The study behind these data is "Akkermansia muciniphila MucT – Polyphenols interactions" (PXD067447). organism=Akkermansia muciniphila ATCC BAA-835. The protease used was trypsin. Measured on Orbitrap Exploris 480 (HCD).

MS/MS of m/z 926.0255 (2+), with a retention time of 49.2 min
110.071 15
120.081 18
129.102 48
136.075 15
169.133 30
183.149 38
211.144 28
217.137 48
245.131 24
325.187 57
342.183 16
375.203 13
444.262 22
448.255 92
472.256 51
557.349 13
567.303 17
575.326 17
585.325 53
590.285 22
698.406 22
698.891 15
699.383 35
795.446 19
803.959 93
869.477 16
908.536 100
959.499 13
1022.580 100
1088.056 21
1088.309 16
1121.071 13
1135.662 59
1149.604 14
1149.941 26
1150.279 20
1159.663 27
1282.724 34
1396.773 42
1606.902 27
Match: IMPLNFINPILHPFGK (confidence 50%) / LMPLNFINPILHPFGK (confidence 50%)
Measured neutral mass: 1850.036 Da
Interpreted peaks (top candidate): imm(H) at 110.071; imm(F) at 120.081; y1-H2O at 129.102; int. PL-CO at 183.149; int. PL at 211.144; a2 at 217.137; b2 at 245.131; int. PLN at 325.187; b3 at 342.183; int. LNF at 375.203; y4 at 448.255; int. PLNF at 472.256; y6 at 698.406; y12 2+ at 698.891; int. PLNFIN at 699.383; y14-NH3 2+ at 795.446; y14 2+ at 803.959; y15 2+ at 869.477; y8 at 908.536; y9 at 1022.580; y10 at 1135.662; y11 at 1282.724; y12 at 1396.773; y14 at 1606.902